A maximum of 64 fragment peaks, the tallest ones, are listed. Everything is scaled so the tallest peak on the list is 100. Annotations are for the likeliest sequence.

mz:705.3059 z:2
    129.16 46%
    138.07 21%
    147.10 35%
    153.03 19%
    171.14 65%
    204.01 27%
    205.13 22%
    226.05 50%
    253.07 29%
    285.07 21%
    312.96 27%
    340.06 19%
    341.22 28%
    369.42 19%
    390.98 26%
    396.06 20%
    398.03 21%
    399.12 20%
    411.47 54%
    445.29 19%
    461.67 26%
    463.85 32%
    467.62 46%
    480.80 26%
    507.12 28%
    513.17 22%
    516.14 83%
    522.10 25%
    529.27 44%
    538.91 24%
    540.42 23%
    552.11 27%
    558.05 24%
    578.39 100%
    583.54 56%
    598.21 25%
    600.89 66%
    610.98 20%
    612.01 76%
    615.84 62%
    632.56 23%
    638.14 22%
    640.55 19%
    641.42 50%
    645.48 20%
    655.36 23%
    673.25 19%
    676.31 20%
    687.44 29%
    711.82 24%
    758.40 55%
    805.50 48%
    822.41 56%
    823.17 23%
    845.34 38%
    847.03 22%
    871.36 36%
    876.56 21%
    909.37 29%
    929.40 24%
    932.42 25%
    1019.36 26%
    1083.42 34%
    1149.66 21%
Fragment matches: 129.16 = y1-H2O | 147.10 = y1 | 171.14 = a2 | 204.01 = y2 | 445.29 = y4-H2O | 578.39 = y5 | 822.41 = y7 | 909.37 = y8 | 929.40 = b9-H2O | 1083.42 = y10
Peptide call: TPQSSSPM[+15.9949]DQMGK (90%); else TPQSSSPMDQM[+15.9949]GK (10%)
Too few site-determining ions to place the modification firmly.
Molecular formula: C55H92N16O23S2; Monoisotopic mass: 1408.5963 Da; Protein: AT-rich interactive domain-containing protein 1A (Arid1a, A2BH40); Location: 379-391; Protein's organism: Mus musculus; Stretches of unproven order: T1-Q3, P7-M8, D9-M11

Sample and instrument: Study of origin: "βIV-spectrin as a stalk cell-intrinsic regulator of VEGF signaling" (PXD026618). The specimen is from Mus musculus. Sample conditions: material: endothelial cells. Recorded on Orbitrap Fusion Lumos. MS2 resolution: low (0.5 m/z tolerance).